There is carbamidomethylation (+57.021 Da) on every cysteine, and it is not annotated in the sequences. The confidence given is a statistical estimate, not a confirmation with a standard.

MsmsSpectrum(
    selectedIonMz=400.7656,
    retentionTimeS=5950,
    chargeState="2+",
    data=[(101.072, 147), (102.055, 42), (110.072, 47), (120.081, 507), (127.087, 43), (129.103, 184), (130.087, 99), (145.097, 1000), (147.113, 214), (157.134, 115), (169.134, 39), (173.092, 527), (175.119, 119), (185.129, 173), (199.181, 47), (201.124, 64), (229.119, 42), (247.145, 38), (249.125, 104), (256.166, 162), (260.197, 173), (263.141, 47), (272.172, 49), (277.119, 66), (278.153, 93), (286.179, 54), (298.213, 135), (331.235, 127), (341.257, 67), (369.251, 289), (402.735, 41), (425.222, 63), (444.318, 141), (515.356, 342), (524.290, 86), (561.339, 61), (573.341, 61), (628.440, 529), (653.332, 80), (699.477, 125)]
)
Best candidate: TALALAIK, probability 99%
Formula: C37H69N9O10
Mass error: -0.1 ppm
Bonds covered: 7 of 7
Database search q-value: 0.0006
From protein: Proteasome subunit alpha type (PSMA4, F1NC02)
Protein's organism: Gallus gallus
Precursor neutral mass: 799.517 Da
Order not fixed by the main ion series: none
Ions assigned: 129.103 = y1-H2O, 130.087 = y1-NH3, 145.097 = a2, 147.113 = y1, 157.134 = internal-AL-CO, 173.092 = b2, 185.129 = internal-AL, 256.166 = internal-ALA, 260.197 = y2, 286.179 = b3, 298.213 = internal-LAL, 331.235 = y3, 369.251 = internal-ALAL, 444.318 = y4, 515.356 = y5, 628.440 = y6, 699.477 = y7

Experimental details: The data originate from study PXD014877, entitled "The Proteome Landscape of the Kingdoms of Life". Conditions of this sample: organism: Gallus gallus; fraction: high-pH fraction 7. Digestion enzyme: trypsin. Instrument: Q Exactive (fragmentation by HCD).